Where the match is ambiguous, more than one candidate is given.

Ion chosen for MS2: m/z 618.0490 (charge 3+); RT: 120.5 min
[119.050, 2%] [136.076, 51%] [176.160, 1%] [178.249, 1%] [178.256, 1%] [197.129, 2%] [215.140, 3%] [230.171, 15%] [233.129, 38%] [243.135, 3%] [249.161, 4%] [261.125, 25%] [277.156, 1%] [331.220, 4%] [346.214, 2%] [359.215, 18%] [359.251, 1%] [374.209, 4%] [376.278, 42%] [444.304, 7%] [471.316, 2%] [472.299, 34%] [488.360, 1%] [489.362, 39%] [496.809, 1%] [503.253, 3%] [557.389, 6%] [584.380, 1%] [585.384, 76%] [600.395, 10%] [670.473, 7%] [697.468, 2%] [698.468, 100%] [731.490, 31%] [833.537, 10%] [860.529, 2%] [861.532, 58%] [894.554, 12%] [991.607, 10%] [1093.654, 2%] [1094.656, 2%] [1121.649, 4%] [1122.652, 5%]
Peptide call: [TMT6plex]-EILLYPYIELK[TMT6plex] - firm, 99%
Modifications: a TMT 6/10/11-plex tag on the N-terminus and a TMT 6/10/11-plex tag on K11
Formula: C85[13C]8H148N14[15N]2O22
Calculated monoisotopic mass: 1851.1163 Da
Bonds covered: 9 of 10
Protein match: Isocitrate dehydrogenase [NADP] (Dhaf_1523, B8FP50)
Measured neutral mass: 1851.125 Da
Fragment ions: [(136.08, "Y immonium"), (215.14, "int IE-CO"), (230.17, "intact tag"), (233.13, "int YP-CO"), (243.14, "int IE"), (249.16, "int LY-CO"), (261.13, "int YP"), (277.16, "int LY"), (331.22, "a(1)"), (359.22, "b(1)"), (359.25, "y(1)-NH3"), (374.21, "int LYP"), (376.28, "y(1)"), (444.30, "a(2)"), (472.30, "b(2)"), (489.36, "y(2)"), (503.25, "int PYIE"), (557.39, "a(3)"), (585.38, "b(3)"), (600.40, "y(3)-H2O"), (670.47, "a(4)"), (698.47, "b(4)"), (731.49, "y(4)"), (833.54, "a(5)"), (861.53, "b(5)"), (894.55, "y(5)"), (991.61, "y(6)"), (1093.65, "a(7)"), (1094.66, "a(7) M+1"), (1121.65, "b(7)"), (1122.65, "b(7) M+1")]

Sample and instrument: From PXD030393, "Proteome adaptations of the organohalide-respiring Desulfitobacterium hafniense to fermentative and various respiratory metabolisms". The sample was taken from Desulfitobacterium hafniense DCB-2. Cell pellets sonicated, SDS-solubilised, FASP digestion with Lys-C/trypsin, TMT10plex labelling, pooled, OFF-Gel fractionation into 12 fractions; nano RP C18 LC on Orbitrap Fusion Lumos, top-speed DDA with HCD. Conditions of this sample: strain: DCB-2; material: cells; extract: OFF-Gel peptide fraction; fraction: 02. The enzyme used for digestion was trypsin. Spectra from Orbitrap Fusion Lumos, fragmentation method HCD.